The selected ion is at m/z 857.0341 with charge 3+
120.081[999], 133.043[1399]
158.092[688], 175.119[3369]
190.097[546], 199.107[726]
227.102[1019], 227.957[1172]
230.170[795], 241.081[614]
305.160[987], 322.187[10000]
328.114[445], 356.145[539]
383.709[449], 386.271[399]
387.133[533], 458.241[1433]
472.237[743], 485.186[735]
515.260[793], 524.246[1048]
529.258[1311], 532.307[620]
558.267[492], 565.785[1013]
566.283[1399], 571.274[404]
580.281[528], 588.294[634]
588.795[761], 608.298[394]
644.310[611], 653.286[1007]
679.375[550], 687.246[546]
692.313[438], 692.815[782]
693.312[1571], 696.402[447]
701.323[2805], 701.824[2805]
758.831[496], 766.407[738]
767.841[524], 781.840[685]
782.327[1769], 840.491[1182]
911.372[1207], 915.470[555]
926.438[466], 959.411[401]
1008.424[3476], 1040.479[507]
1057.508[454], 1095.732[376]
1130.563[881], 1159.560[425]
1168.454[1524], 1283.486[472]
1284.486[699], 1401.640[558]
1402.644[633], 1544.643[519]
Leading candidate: [TMT6plex]-RYFSC[Carbamidomethyl]NTQDC[Carbamidomethyl]PEEESDFR
Chance of being right: 99%
PTMs: a TMT 6/10/11-plex tag on the N-terminus, carbamidomethylation on C5 and carbamidomethylation on C10
Chemical formula: C104[13C]4H158N29[15N]O39S2
Error: -1.7 ppm
Matched intensity: 73%
Bonds covered: 13 of 17
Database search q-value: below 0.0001
Measured neutral mass: 2568.080 Da
Residues whose order the peaks leave open: Y2-F3, S4-C5, T7-Q8, S15-D16
Peak assignments:
mz,ion
120.081,Imm-F
133.043,Imm-C(cam)
158.092,y1-NH3
175.119,y1
199.107,int. PE-CO
227.102,int. PE
230.170,whole tag
305.160,y2-NH3
322.187,y2
356.145,int. PEE
383.709,b4-NH3++
386.271,b1
387.133,int. C[Carbamidomethyl]PE
472.237,b5++
485.186,int. PEEE
524.246,y4
529.258,b6++
532.307,b2-NH3
653.286,y5
679.375,b3-NH3
687.246,int. PEEESD
692.313,b9-H2O++
692.815,b9-NH3++
696.402,b3
701.323,b9++
701.824,b9++ 13C
766.407,b4-NH3
782.327,y6
911.372,y7
926.438,b5-NH3
1008.424,y8
1040.479,b6-NH3
1057.508,b6
1168.454,y9
1283.486,y10
1284.486,y10 13C
1401.640,b9
1402.644,b9 13C
1544.643,b10-NH3

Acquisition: Sample: Drosophila melanogaster. Conditions of this sample: material: embryos; time: 18-24 h after egg laying; extract: anti-HA immunoprecipitation; mixed conditions: BRWD3-HA IP and Oregon-R control IP, 3 replicates each. The protease used was trypsin. Tandem mass spectra were obtained on Orbitrap Fusion by means of HCD fragmentation.